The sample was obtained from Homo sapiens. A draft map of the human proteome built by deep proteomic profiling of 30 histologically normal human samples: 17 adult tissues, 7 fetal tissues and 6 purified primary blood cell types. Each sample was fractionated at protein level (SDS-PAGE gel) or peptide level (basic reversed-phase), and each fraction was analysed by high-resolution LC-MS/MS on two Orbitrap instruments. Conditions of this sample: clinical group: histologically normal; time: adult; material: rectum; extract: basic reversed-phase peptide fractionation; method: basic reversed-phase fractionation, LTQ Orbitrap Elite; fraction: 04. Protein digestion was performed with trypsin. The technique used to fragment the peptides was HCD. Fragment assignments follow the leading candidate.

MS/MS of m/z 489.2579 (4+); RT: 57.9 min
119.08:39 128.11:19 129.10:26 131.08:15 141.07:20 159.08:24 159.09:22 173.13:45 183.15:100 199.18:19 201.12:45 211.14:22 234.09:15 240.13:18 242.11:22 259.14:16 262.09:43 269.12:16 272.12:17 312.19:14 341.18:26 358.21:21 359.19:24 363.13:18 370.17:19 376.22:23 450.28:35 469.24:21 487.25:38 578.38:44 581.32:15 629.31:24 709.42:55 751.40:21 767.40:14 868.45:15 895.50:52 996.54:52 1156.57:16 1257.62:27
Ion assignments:
| m/z | ion |
|---|---|
| 129.10 | y1-H2O |
| 131.08 | int(TG-CO) |
| 141.07 | int(TG-H2O) |
| 159.08 | int(TG) |
| 159.09 | W immonium |
| 173.13 | a2 |
| 183.15 | int(PI-CO) |
| 201.12 | b2 |
| 211.14 | int(PI) |
| 234.09 | int(TC(cam)-CO) |
| 240.13 | b3-H2O |
| 262.09 | int(TC(cam)) |
| 312.19 | int(PIT) |
| 341.18 | b4-H2O |
| 359.19 | b4 |
| 363.13 | int(TC(cam)T) |
| 450.28 | y3 |
| 469.24 | b5-H2O |
| 487.25 | b5 |
| 578.38 | y4 |
| 629.31 | y9++ |
| 709.42 | y5 |
| 868.45 | y14-H2O++ |
| 895.50 | y6 |
| 996.54 | y7 |
| 1156.57 | y8 |
| 1257.62 | y9 |
Putative peptide: VTGTQPITC(cam)TWMKFRK - 0.99
Bond coverage: 10 of 15; Protein match: Myosin light chain kinase, smooth muscle (MYLK, Q15746); Observed mass: 1953.002 Da